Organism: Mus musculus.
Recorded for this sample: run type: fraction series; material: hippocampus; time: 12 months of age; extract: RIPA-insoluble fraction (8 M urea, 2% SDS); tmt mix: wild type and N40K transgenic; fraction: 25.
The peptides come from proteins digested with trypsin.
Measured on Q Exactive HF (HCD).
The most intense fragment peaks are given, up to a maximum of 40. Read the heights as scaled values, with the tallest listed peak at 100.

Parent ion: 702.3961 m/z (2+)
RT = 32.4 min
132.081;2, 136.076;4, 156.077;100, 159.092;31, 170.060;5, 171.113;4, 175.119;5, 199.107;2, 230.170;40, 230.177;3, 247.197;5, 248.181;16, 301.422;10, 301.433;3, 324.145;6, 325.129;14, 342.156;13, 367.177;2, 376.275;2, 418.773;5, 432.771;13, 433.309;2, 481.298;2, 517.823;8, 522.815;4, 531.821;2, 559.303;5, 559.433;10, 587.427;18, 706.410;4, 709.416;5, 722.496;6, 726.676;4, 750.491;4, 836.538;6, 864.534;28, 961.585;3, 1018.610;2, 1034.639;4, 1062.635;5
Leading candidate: [TMT6plex]-K[TMT6plex]YNPTWH
Estimated confidence: very high, 99%
Alternative assignments: none
Modified residues: a TMT 6/10/11-plex tag on the N-terminus and a TMT 6/10/11-plex tag on K1 | Elemental formula: C61[13C]8H100N14[15N]2O15 | Theoretical neutral mass: 1402.7763 Da | Order not shown by the fragments: none
Assigned peaks: 156.08 y1; 230.17 cleaved tag; 159.09 imm W; 864.53 b3; 587.43 b1; 342.16 y2; 559.43 a1; 324.15 y2-H2O; 722.50 a2; 836.54 a3; 1062.64 b5; 171.11 int(PT-CO); 136.08 imm Y; 750.49 b2; 1034.64 a5; 522.82 b5-H2O++; 961.59 b4; 531.82 b5++; 199.11 int(PT); 481.30 b4++